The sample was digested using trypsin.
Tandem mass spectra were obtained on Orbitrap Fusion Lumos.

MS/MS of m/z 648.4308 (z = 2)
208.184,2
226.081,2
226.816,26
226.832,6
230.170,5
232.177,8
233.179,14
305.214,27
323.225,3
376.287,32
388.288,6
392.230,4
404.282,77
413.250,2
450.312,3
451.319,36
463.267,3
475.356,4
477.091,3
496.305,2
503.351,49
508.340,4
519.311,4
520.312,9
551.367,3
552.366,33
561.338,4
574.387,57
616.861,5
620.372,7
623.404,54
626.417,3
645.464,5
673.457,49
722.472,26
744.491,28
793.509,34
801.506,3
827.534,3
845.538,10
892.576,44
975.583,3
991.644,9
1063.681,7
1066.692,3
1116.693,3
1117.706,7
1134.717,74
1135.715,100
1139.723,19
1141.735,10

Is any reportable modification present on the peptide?
Yes, record a TMTpro tag on the N-terminus and a TMTpro tag on K7.

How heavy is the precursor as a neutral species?
It is 1294.847 Da, since (m/z − 1.00728) × 2 gives that value.

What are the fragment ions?
451.32: y1
552.37: y2
623.40: y3
722.47: y4
793.51: y5
892.58: y6
404.28: b1
503.35: b2
574.39: b3
673.46: b4
744.49: b5
845.54: b6
827.53: b6-H2O
376.29: a1
475.36: a2
645.46: a4
305.21: whole tag

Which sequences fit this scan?
1. [TMTpro]-VVAVATK[TMTpro] - 99%

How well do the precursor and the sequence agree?
The calculated m/z is 648.4308, so the error is +0.1 ppm.

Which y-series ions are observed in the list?
y1, y2, y3, y4, y5 and y6.

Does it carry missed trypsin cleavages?
No missed cleavages.